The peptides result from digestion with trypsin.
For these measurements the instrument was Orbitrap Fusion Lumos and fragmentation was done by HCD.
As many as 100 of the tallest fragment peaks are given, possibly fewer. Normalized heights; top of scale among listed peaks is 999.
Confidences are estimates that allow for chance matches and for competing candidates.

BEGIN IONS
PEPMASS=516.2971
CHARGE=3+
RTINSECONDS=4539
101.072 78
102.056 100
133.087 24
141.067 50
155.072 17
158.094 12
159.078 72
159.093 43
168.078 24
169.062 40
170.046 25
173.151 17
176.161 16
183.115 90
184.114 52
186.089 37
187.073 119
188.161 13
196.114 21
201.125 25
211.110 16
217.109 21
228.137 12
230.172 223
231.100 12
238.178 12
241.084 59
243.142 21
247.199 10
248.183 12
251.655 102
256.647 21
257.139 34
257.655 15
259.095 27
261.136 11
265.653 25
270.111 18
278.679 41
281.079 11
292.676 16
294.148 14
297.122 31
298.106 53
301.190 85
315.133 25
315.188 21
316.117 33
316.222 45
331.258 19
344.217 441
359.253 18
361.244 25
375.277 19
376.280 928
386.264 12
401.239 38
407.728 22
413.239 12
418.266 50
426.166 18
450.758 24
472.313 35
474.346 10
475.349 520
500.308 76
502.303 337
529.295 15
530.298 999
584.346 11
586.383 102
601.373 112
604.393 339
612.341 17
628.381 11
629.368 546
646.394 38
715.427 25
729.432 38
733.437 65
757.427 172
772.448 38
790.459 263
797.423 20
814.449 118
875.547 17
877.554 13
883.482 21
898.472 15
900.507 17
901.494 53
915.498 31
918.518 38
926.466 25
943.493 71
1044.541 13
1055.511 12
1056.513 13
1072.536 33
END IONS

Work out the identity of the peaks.
imm Q (101.072), imm E (102.056), int QG-CO (158.094), int GE-CO (159.078), imm W (159.093), int GE-H2O (169.062), int QG (186.089), int GE (187.073), int VQ (228.137), cleaved tag (230.172), int EE-CO (231.100), y2^2 (238.178), int EE-H2O (241.084), int EE (259.095), int QGE-H2O (297.122), int GEE-H2O (298.106), int QGE (315.133), int GEE (316.117), a1 (316.222), b1 (344.217), y1-NH3 (359.253), y1 (376.280), y6-H2O^2 (450.758), y2 (475.349), a2 (502.303), b2 (530.298), y3-H2O (586.383), a3 (601.373), y3 (604.393), b3-NH3 (612.341), b3 (629.368), y4-H2O (715.427), a4 (729.432), y4 (733.437), b4 (757.427), y5-H2O (772.448), y5 (790.459), b5-NH3 (797.423), b5 (814.449), y6-H2O (900.507), y6-NH3 (901.494), a6 (915.498), y6 (918.518), b6-NH3 (926.466), b6 (943.493), a7 (1044.541), b7-NH3 (1055.511), b7-NH3 13C (1056.513), b7 (1072.536)

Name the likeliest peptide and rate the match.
{"(tmt)-NWVQGEEVK(tmt)": 0.99}

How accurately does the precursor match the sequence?
Calc. m/z 516.2925, error +8.9 ppm.

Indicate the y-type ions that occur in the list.
y1, y2, y3, y4, y5 and y6.

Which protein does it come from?
Aspartate-semialdehyde dehydrogenase (asd, B8FQZ0), residues 172 to 180.

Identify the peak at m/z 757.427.
The peak at m/z 757.427 comes from b4, that is, the first 4 residues (NWVQ), charge 1+.